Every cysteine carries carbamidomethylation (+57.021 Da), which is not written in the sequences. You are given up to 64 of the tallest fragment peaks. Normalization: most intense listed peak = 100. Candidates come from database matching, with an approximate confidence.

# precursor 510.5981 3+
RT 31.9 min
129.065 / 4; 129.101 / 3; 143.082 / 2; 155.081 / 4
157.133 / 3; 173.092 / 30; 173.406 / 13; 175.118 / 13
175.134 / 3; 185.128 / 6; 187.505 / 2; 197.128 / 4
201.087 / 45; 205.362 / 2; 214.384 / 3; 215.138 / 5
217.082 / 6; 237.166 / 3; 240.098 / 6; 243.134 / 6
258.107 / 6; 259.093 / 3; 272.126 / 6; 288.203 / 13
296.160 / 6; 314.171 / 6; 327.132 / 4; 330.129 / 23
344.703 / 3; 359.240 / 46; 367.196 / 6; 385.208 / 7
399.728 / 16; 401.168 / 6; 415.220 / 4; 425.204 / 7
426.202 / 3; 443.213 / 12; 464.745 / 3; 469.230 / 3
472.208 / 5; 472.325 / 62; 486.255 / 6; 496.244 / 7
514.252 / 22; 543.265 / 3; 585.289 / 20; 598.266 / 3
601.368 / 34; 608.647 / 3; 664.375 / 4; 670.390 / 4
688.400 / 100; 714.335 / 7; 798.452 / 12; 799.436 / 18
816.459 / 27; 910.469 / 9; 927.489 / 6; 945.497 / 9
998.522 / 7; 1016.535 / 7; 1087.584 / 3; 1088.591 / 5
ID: AEELAAEQSELALR
Assignment confidence: 99%
Close rivals: none
Modified residues: none | Chemical formula: C64H108N18O25 | Calculated mass: 1528.7733 Da | Share of listed intensity explained: 87% | Bond coverage: 12 of 13 | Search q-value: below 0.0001 | From protein: Putative zinc ribbon domain protein (FEAC_15470, A0A0D8FU14) | Species: Ferrimicrobium acidiphilum | Neutral mass: 1528.772 Da
Fragment assignments: 143.08 -> AA internal; 157.13 -> LA-CO internal; 173.09 -> a2+; 175.12 -> y1+; 185.13 -> LA internal; 201.09 -> b2+; 215.14 -> EL-CO internal; 217.08 -> SE internal; 240.10 -> EQ-H2O internal; 243.13 -> EL internal; 258.11 -> EQ internal; 259.09 -> EE internal; 272.13 -> AAE internal; 288.20 -> y2+; 296.16 -> ELA-H2O internal; 314.17 -> ELA internal; 330.13 -> b3+; 344.70 -> y6++; 359.24 -> y3+; 385.21 -> ELAA internal; 399.73 -> y7-H2O++; 415.22 -> a4+; 425.20 -> b4-H2O+; 443.21 -> b4+; 464.75 -> y8-NH3++; 472.33 -> y4+; 486.26 -> a5+; 496.24 -> b5-H2O+; 514.25 -> b5+; 585.29 -> b6+; 601.37 -> y5+; 670.39 -> y6-H2O+; 688.40 -> y6+; 714.34 -> b7+; 798.45 -> y7-H2O+; 799.44 -> y7-NH3+; 816.46 -> y7+; 927.49 -> y8-H2O+; 945.50 -> y8+; 998.52 -> y9-H2O+; 1016.54 -> y9+; 1087.58 -> y10+

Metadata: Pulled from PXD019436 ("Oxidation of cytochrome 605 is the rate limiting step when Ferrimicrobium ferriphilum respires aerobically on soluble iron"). Source organism: Ferrimicrobium acidiphilum DSM 19497. Proteins were subjected to digestion with trypsin. How were the spectra acquired? On Orbitrap Fusion, using HCD.